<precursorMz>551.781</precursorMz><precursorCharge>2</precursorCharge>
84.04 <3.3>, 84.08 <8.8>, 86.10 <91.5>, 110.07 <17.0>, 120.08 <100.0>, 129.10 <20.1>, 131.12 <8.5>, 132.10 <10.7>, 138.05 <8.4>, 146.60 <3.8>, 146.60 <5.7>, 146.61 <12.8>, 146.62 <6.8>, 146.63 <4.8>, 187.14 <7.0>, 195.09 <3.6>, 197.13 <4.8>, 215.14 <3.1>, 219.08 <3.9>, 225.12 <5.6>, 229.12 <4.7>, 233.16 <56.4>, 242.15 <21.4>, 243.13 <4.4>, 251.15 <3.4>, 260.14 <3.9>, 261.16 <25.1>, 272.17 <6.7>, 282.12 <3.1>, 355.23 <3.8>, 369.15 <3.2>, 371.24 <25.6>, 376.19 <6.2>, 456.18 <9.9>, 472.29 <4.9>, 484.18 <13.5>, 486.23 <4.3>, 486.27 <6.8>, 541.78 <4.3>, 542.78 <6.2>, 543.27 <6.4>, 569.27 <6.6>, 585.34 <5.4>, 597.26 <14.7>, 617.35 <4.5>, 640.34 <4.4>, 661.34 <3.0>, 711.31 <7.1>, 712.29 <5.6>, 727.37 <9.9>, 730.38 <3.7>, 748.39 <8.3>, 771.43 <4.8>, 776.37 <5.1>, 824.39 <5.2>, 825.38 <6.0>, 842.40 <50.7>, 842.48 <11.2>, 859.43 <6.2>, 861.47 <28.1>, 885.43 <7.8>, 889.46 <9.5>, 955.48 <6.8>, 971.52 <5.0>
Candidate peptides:
* FLDSSGHLNL 0.99
Modified residues: none
Calculated monoisotopic mass: 1101.5455 Da
Explained intensity: 55%
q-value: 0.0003
Order not fixed by the main ion series: S5-N9
Matched peaks: y(1) at 132.10; y(6) at 640.34; y(7) at 727.37; y(8) at 842.40; y(9) at 955.48; b(2) at 261.16; b(3) at 376.19; b(9)++ at 486.23; y(2)-NH3 at 229.12; y(8)-H2O at 824.39; y(8)-NH3 at 825.38; a(2) at 233.16; parent-H2O++ at 542.78; parent-NH3++ at 543.27; int. GH at 195.09; int. HL at 251.15; int. SGH at 282.12; int. SSGH at 369.15; Imm-L/I at 86.10; Imm-H at 110.07; Imm-F at 120.08
Probably co-isolated: IQIMKVEEI, 2+, precursor 551.81. Ions: b(2) at 242.15; b(3) at 355.23; y(5) at 617.35; y(6) at 748.39; b(7) at 842.48; y(7) at 861.47; b(8) at 971.52

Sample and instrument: The analysed material came from Homo sapiens. The sample: run type: fraction series; strain: SK-N-MC expressing HLA-A*02:01; material: cells; health: Ewing sarcoma; treatment: interferon gamma; dose: 100 IU/mL; time: 24 h; extract: HLA class I peptides (bb7.2 immunoprecipitation); fraction: 2. The peptides went into the measurement without being digested by a protease. Note that the data were acquired on Orbitrap Fusion with HCD fragmentation.